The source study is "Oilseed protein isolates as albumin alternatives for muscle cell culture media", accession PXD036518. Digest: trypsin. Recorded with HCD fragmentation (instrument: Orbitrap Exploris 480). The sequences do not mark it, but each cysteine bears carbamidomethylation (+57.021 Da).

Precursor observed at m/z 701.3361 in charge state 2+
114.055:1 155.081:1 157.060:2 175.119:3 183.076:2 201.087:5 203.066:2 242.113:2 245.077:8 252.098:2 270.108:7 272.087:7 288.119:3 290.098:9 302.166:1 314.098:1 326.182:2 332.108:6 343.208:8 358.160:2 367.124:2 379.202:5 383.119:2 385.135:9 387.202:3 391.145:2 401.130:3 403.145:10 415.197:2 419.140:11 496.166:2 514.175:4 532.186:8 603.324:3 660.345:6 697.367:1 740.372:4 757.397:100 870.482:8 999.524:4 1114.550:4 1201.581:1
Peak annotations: 175.119 y1; 343.208 y3; 603.324 y5; 660.345 y6; 757.397 y7; 379.202 y7 2+; 870.482 y8; 999.524 y9; 1114.550 y10; 1201.581 y11; 114.055 b1; 201.087 b2; 288.119 b3; 403.145 b4; 532.186 b5; 326.182 y3-NH3; 740.372 y7-NH3; 183.076 b2-H2O; 270.108 b3-H2O; 385.135 b4-H2O; 514.175 b5-H2O; 155.081 int. PG; 203.066 int. SD; 245.077 int. DE; 272.087 int. SSD-H2O; 290.098 int. SSD; 314.098 int. SDE-H2O; 332.108 int. SDE; 358.160 int. DEL; 415.197 int. PGPY; 419.140 int. SSDE
Plausible peptides:
#1 (ac)-ASSDELPGPYPAR (0.99)
Chemical formula: C61H92N16O22 | Monoisotopic mass: 1400.6572 Da | Error: +0.3 ppm | Stretches of unproven order: P9-Y10, P11-A12